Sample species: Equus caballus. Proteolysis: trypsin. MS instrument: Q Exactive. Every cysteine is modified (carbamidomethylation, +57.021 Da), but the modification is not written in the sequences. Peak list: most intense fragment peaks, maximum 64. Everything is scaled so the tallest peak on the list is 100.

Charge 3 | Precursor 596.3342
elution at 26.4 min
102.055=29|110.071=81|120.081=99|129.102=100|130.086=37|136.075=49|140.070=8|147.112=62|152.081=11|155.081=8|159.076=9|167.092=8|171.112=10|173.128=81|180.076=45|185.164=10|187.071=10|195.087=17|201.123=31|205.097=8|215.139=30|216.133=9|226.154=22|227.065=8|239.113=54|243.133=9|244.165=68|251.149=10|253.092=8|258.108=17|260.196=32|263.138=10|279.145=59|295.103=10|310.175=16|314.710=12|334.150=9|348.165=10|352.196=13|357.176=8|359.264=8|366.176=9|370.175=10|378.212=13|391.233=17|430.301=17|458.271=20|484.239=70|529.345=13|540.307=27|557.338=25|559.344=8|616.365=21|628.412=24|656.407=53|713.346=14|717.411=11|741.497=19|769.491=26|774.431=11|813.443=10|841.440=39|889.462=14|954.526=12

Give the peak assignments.
102.06 (imm. E) | 129.10 (y(1)-H2O) | 130.09 (y(1)-NH3) | 147.11 (y(1)) | 173.13 (a(2)) | 201.12 (b(2)) | 258.11 (GEA internal) | 260.20 (y(2)) | 357.18 (GEAV internal) | 359.26 (y(3)) | 430.30 (y(4)) | 458.27 (b(4)) | 529.35 (a(5)) | 540.31 (b(5)-NH3) | 557.34 (b(5)) | 559.34 (y(5)) | 616.37 (y(6)) | 628.41 (a(6)) | 656.41 (b(6)) | 717.41 (y(7)) | 741.50 (a(7)) | 769.49 (b(7)) | 774.43 (y(8)) | 889.46 (y(9))

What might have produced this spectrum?
1. SLTRVVIEDGTGEAVLK	99%

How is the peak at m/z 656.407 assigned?
At m/z 656.407: b(6), corresponding to the first 6 residues (SLTRVV), charge 1+.

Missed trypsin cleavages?
1: after R4.